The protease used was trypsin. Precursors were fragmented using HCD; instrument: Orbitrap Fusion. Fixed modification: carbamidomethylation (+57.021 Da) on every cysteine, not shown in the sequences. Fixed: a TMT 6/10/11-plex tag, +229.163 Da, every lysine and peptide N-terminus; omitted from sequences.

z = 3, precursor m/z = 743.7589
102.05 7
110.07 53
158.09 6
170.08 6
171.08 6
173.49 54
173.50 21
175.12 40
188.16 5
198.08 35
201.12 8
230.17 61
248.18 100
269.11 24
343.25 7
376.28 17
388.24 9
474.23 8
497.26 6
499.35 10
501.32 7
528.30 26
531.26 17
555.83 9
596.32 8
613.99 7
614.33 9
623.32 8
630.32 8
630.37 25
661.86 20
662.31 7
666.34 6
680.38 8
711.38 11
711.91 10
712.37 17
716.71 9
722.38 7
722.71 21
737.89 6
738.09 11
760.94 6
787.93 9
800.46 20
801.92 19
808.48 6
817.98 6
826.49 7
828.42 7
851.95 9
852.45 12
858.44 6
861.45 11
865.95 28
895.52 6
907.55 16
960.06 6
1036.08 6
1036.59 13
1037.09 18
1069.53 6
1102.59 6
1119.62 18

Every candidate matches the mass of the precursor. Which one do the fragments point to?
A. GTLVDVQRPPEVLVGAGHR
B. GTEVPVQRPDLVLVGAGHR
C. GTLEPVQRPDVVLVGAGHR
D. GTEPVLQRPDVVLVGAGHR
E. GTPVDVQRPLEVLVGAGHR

Chosen: C (GTLEPVQRPDVVLVGAGHR). The number of matched b and y ions is 8 for A, 8 for B, 15 for C, 13 for D and 7 for E.

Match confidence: 99%
What each peak is:
102.05: E immonium
110.07: H immonium
158.09: y1-NH3
175.12: y1
230.17: tag ion
388.24: b2
497.26: y5
501.32: b3
555.83: b8^2
596.32: y6
630.37: b4
661.86: b10^2
738.09: prec-NH3^3
760.94: b12^2
800.46: y15^2
808.48: y8
826.49: b6
895.52: b15^2
907.55: y9
1119.62: y11